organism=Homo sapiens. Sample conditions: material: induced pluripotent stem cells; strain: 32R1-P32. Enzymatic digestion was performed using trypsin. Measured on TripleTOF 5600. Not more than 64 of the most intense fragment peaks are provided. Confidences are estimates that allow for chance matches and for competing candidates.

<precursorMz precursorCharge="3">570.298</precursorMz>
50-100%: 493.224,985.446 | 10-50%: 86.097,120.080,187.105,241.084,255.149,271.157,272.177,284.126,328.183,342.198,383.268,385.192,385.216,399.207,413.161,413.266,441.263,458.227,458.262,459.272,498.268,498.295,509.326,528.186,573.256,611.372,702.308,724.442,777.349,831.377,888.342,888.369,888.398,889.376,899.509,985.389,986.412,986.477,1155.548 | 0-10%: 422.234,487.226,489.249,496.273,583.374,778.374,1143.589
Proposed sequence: ILDVIGLPGEEDWPR 99%
Mods: none
Calculated mass: 1707.8832 Da
Matched intensity: 45%
Backbone bonds with an ion: 9 of 14
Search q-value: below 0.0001
Ion assignments: 272.177 y2; 702.308 y5; 831.377 y6; 888.398 y7; 985.446 y8; 493.224 y8++; 1155.548 y10; 342.198 b3; 441.263 b4; 611.372 b6; 255.149 y2-NH3; 284.126 PGE internal; 383.268 VIGL internal; 86.097 L/I immonium